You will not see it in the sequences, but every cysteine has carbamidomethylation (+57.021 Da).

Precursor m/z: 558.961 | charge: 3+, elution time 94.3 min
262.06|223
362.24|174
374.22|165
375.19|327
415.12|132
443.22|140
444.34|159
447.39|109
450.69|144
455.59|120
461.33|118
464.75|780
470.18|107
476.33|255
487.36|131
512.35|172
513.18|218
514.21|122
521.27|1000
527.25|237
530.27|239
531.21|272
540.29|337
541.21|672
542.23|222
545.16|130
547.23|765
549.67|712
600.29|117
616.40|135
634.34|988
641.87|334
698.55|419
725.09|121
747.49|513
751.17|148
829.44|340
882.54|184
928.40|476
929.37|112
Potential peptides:
* QGADTVEQVIASTLSR	0.90
Molecular formula: C69H119N21O27
Explained intensity: 54%
Precursor neutral mass: 1673.861 Da
Termini: one end was not made by the enzyme
Residues the ladder does not order: Q1-Q8, A11-S12
Fragment assignments: {"262.06": "y2 +SR", "375.19": "y3 +L", "476.33": "y4 +T", "634.34": "y6 +AS", "747.49": "y7 +I", "374.22": "y7++", "829.44": "b8", "928.40": "b9 +V", "464.75": "b9++", "521.27": "b10++ +I", "600.29": "b12++ +AS", "751.17": "b15++ +TLS", "616.40": "y6-H2O", "512.35": "b10-H2O++", "641.87": "b13-H2O++", "698.55": "b14-H2O++", "929.37": "b9 M+1"}

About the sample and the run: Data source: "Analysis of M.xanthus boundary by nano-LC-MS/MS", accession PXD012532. The sample was prepared from Myxococcus xanthus DK 1622. Recorded for this sample: strain: DK1622; material: colony cells from interaction zone; medium: CTT agar (1.5%); pairing: wild type with wild type (non-boundary); genotype: wild type. Enzymatic digestion was performed using trypsin. Acquisition details: instrument LTQ Orbitrap Velos, fragmentation CID. MS2 resolution: low (0.5 m/z tolerance).